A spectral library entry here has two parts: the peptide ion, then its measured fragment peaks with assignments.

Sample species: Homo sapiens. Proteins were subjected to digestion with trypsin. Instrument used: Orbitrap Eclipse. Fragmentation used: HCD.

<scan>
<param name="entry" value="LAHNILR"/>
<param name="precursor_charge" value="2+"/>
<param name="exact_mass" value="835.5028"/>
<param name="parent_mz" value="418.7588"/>
<mz_array>74.06 84.04 84.08 85.10 86.06 86.10 87.06 88.04 101.07 102.06 110.07 110.08 112.09 115.09 116.07 120.08 127.09 129.07 129.10 130.09 136.08 136.09 138.06 143.08 143.12 147.11 149.02 155.08 156.11 157.13 158.09 171.11 175.12 181.11 181.58 181.60 183.11 185.13 192.08 200.14 207.09 209.10 228.13 240.14 252.11 258.15 271.18 288.20 322.19 326.70 347.18 360.71 362.22 365.19 367.20 401.24 401.29 410.19 413.55 498.31 515.34 652.40 665.31 723.44</mz_array>
<intensity_array>0.04 0.19 0.30 0.04 0.05 0.73 0.07 0.07 0.03 0.08 1.00 0.04 0.06 0.06 0.07 0.16 0.05 0.04 0.23 0.16 0.12 0.03 0.04 0.05 0.06 0.15 0.15 0.05 0.03 0.13 0.10 0.03 0.39 0.07 0.10 0.09 0.04 0.05 0.07 0.12 0.05 0.11 0.06 0.03 0.10 0.04 0.07 0.07 0.06 0.62 0.04 0.03 0.18 0.03 0.04 0.03 0.08 0.03 0.04 0.08 0.41 0.14 0.03 0.06</intensity_array>
<label>"" "" "" "" "" "immonium L/I" "immonium N" "" "" "" "immonium H" "" "immonium R-NH3" "" "" "" "" "" "" "" "" "" "" "" "" "" "" "" "" "a2" "y1-NH3" "" "y1" "internal-AH-CO" "" "" "" "b2" "" "internal-NI-CO" "" "internal-AH" "internal-NI" "" "internal-HN" "" "y2-NH3" "y2" "b3" "y5++" "" "" "y6++" "internal-HNI" "" "" "y3" "" "" "y4-NH3" "y4" "y5" "" "y6"</label>
</scan>
Confidence: 99%

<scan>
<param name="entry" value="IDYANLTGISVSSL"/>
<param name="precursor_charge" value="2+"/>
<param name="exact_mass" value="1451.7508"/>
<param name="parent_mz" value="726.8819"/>
<mz_array>102.05 110.07 120.08 129.10 132.10 136.08 143.12 147.11 159.11 173.13 175.07 175.12 181.58 181.60 183.11 187.11 200.10 201.12 219.13 229.12 244.09 244.17 246.16 306.17 341.22 361.18 474.27 492.27 504.29 532.29 573.34 575.27 652.83 660.37 661.38 662.37 663.34 690.35 697.32 718.34 718.88 721.35 721.68 722.02 722.34 763.42 774.38 788.43 792.38 804.35 804.86 820.43 844.88 848.42 853.44 907.40 918.46 944.47 961.50 1020.49 1021.46 1031.52 1149.53 1322.58</mz_array>
<intensity_array>0.20 0.84 0.91 0.32 0.24 0.79 0.22 0.29 0.44 0.35 0.29 0.37 0.44 0.89 0.22 0.29 0.19 0.55 0.44 0.50 0.27 0.26 1.00 0.38 0.35 0.43 0.71 0.66 0.41 0.46 0.37 0.24 0.20 0.99 0.23 0.39 0.30 0.28 0.19 0.22 0.23 0.29 0.63 0.24 0.23 0.41 0.19 0.42 0.47 0.23 0.27 0.23 0.21 0.19 0.23 0.77 0.25 0.23 0.45 0.53 0.19 0.38 0.40 0.20</intensity_array>
<label>"" "" "" "" "y1" "immonium Y" "" "" "" "" "" "" "" "" "" "" "" "a2" "y2" "b2" "" "" "" "y3" "" "" "" "y5" "" "" "" "" "" "" "" "y7" "" "b6" "" "" "" "" "" "" "" "y8" "" "" "" "" "" "" "" "b8" "" "" "" "b9-NH3" "b9" "" "" "" "" ""</label>
</scan>
Confidence: 99%

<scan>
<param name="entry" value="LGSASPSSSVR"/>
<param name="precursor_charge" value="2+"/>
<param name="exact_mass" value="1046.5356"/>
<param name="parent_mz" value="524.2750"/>
<mz_array>84.04 84.08 86.10 87.06 101.07 102.05 110.07 113.07 115.09 120.08 129.10 130.09 131.08 136.08 140.11 143.12 145.06 147.11 157.10 158.09 159.08 171.11 175.12 181.59 185.09 198.09 199.18 201.12 215.14 216.10 227.18 240.13 244.17 258.14 267.11 283.18 301.19 302.06 311.17 316.67 329.18 341.15 351.18 360.19 398.20 416.21 430.22 439.22 448.25 494.25 514.76 515.26 535.28 591.30 615.30 627.83 632.34 719.37 790.41 819.42 821.32 877.44 907.51 934.46</mz_array>
<intensity_array>0.27 0.46 0.73 0.05 0.08 0.13 0.34 0.06 0.09 0.08 0.37 0.15 0.07 0.14 0.11 0.11 0.07 0.22 0.07 0.06 0.10 0.25 0.30 0.25 0.08 0.07 0.09 0.07 0.06 0.07 0.07 0.15 0.24 0.17 0.06 0.07 0.06 0.07 0.13 0.14 0.06 0.06 0.06 0.09 0.10 0.12 0.15 0.07 0.06 0.07 0.14 0.36 0.13 0.08 0.05 0.06 1.00 0.52 0.15 0.06 0.09 0.16 0.09 0.21</intensity_array>
<label>"" "" "immonium L/I" "" "" "" "" "" "" "" "" "" "internal-SA-CO" "" "" "a2" "internal-GS" "" "internal-SP-CO" "y1-NH3" "internal-SA" "b2" "y1" "" "internal-SP" "internal-GSA-H2O" "" "" "" "internal-GSA" "" "b3-H2O" "" "b3" "" "" "a4" "" "b4-H2O" "y6++" "b4" "" "y7-H2O++" "y7++" "b5-H2O" "b5" "y9-H2O++" "y9++" "y4" "" "" "" "y5" "" "" "" "y6" "y7" "y8" "" "" "y9" "" "y10"</label>
</scan>
Confidence: 99%